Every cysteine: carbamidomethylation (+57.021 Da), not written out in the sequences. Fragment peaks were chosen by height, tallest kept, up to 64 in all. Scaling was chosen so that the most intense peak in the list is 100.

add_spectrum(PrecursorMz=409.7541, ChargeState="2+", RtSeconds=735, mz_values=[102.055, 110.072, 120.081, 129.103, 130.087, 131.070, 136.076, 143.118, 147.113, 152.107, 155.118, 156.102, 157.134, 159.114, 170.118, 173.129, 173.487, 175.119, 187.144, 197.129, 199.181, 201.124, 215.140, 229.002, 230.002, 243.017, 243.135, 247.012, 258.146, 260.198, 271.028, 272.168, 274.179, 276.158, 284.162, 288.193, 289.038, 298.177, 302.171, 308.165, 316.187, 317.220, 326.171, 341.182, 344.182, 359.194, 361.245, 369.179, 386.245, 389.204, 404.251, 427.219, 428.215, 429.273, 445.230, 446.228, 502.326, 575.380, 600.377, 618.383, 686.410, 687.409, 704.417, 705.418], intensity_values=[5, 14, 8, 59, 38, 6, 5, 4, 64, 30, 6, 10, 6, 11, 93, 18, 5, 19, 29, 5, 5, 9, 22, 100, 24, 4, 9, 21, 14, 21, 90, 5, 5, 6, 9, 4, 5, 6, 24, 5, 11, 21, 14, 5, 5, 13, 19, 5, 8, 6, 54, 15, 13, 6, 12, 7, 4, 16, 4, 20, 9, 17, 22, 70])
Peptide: LSK(hib)SGLK
Confidence in the match: likely
Other contenders: ITSIKEK [long shot]
The evidence is split between these peptides.
Observed mass: 817.494 Da
Peak annotations, taking the likeliest candidate: 129.103 = y1-H2O, 130.087 = y1-NH3, 147.113 = y1, 173.129 = a2, 201.124 = b2, 243.135 = b4-NH3++, 258.146 = int(SGL), 260.198 = y2, 317.220 = y3, 341.182 = int(K(hib)SG-H2O), 359.194 = int(K(hib)SG), 386.245 = y4-H2O, 389.204 = int(SK(hib)S), 404.251 = y4, 446.228 = int(SK(hib)SG), 600.377 = y5-H2O, 618.383 = y5, 687.409 = y6-H2O, 705.418 = y6

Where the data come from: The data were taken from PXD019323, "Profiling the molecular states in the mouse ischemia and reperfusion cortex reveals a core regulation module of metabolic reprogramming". Origin (species): Mus musculus. Proteins were proteolysed with trypsin. Acquired on Q Exactive Plus with HCD.